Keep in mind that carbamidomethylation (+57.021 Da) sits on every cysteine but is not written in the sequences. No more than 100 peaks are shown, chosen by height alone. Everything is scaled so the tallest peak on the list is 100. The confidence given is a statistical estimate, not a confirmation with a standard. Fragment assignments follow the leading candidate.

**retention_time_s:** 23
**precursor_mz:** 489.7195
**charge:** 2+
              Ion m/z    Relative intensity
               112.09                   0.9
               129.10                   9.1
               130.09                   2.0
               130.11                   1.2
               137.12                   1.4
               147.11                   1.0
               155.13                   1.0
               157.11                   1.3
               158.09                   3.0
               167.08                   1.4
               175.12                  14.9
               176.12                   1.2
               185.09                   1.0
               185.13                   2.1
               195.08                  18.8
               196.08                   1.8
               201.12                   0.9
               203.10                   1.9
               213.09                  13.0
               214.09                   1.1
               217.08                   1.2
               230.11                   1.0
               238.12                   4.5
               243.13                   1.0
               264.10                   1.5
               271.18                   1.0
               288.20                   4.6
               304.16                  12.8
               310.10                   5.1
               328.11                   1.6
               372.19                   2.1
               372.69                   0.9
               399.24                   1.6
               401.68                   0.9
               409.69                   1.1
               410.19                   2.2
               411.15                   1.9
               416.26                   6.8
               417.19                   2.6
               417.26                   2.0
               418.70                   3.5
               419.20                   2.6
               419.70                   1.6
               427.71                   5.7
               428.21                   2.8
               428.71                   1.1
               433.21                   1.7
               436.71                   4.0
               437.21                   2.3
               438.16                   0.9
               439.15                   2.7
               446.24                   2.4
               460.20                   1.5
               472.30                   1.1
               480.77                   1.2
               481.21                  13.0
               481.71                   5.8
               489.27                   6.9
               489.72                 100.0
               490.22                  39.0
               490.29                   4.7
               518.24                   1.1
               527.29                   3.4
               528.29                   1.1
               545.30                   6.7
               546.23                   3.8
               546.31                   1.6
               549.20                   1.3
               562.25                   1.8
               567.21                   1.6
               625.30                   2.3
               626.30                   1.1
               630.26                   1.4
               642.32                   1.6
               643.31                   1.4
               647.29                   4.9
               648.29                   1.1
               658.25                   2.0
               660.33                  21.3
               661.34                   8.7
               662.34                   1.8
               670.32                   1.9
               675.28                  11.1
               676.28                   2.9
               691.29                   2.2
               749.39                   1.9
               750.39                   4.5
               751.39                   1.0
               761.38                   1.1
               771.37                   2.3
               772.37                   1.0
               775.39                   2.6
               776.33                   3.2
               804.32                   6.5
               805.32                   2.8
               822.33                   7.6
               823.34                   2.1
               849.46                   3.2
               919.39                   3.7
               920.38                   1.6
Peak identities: y1+ +R 175.12, y2+ +E 304.16, y3+ +E 433.21, y4+ +E 562.25, y5+ +E 691.29, y6+ +M 822.33, b3+ +RME 417.19, b4+ +E 546.23, b5+ +E 675.28, b6+ +E 804.32, y1-H2O+ 157.11, y1-NH3+ 158.09, b5-NH3+ 658.25, a4+ 518.24, a5+ 647.29, a6+ 776.33, precursor-NH3++ 481.21, precursor++ 489.72, immonium R-NH3 112.09, y1+ M+1 176.12, precursor-NH3++ M+1 481.71, precursor++ M+1 490.22, a5+ M+1 648.29, b5+ M+1 676.28, b6+ M+1 805.32, y6+ M+1 823.34
Assignment: RMEEEER (prob. 99%)
PTMs: none
Formula: C37H63N13O16S
Calculated mass: 977.4236 Da
Matched intensity: 53%
Bond coverage: 6 of 6
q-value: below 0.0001
Protein match: Plectin (PLEC, Q15149)
Residues: 1480-1486
Precursor neutral mass: 977.424 Da
Residues the ladder does not order: none

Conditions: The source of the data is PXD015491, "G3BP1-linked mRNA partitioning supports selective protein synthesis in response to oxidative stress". Species: Homo sapiens. The sample: strain: PC-3; material: cells; extract: streptavidin pull-down of APEX-biotinylated proteins; silac mix: light empty-vector APEX control and heavy APEX-G3BP1. Protease used: trypsin. Instrument used: Orbitrap Fusion Lumos. Fragmentation used: HCD.